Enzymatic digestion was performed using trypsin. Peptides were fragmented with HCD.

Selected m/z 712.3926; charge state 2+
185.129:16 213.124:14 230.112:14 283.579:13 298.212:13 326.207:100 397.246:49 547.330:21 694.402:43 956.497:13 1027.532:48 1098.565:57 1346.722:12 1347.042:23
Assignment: (fo)-ALLAAFDFPFRK - fairly confident, 90%
Mods: formylation on the N-terminus
Mass error: +3.3 ppm
Bond coverage: 6 of 11
Observed mass: 1422.771 Da
Ions assigned:
b3	326.207
y9	1098.565
b4	397.246
y8	1027.532
y5	694.402
y4	547.330
a2	185.129
b2	213.124
y7	956.497
a3	298.212